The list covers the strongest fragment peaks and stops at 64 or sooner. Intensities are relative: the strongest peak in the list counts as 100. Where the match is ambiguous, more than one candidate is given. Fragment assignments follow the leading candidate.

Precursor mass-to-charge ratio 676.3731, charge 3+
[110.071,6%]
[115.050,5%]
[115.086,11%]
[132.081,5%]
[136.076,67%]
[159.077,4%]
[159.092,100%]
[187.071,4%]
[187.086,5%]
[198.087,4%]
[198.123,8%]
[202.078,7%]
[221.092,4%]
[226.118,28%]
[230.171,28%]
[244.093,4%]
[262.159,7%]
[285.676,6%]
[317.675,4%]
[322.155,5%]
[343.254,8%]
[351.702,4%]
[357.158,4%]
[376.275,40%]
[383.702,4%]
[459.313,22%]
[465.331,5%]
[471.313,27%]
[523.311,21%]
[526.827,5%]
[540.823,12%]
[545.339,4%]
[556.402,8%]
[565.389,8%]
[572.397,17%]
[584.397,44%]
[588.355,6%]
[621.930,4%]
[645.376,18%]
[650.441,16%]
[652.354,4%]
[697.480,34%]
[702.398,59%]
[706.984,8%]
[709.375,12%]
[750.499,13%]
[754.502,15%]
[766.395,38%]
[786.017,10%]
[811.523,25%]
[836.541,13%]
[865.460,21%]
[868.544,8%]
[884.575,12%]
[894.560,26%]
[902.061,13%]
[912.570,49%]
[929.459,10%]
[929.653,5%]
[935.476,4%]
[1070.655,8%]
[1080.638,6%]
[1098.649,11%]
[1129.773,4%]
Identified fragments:
int. GG: 115.050
imm Y: 136.076
int. GT: 159.077
imm W: 159.092
int. GE: 187.071
int. YG: 221.092
whole tag: 230.171
int. GGE: 244.093
y2(2+): 262.159
y3-H2O(2+): 317.675
b1: 343.254
y5-CH4SO(2+): 351.702
y1: 376.275
y5(2+): 383.702
y2-CH4SO: 459.313
b2: 471.313
y2: 523.311
a3: 556.402
b3: 584.397
y3-CH4SO: 588.355
y4-CH4SO: 645.376
y3: 652.354
b4: 697.480
y5-CH4SO: 702.398
y4: 709.375
b5: 754.502
y5: 766.395
b6: 811.523
y6-CH4SO: 865.460
a7: 884.575
b7-H2O: 894.560
b7: 912.570
y6: 929.459
a8: 1070.655
b8-H2O: 1080.638
b8: 1098.649
Sequence: (tmt)-LQIIGGTWYGGEM(ox)K(tmt)
P(correct): 0.99
Runners-up: none
PTMs: a TMT 6/10/11-plex tag on the N-terminus, oxidation on M13 and a TMT 6/10/11-plex tag on K14; Molecular formula: C87[13C]8H149N19[15N]2O25S; Calculated mass: 2026.0963 Da; Matched intensity: 76%; Cleavages seen: 13 of 13; Precursor neutral mass: 2026.097 Da

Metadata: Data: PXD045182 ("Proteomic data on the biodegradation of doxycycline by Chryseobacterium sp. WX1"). Sample from Chryseobacterium sp. P567. Experimental condition: strain: WX1; material: cells; time: 24 h; medium: doxycycline degradation medium. Digestion of the proteins employed trypsin. Mass spectrometer Orbitrap Exploris 480, fragmentation HCD.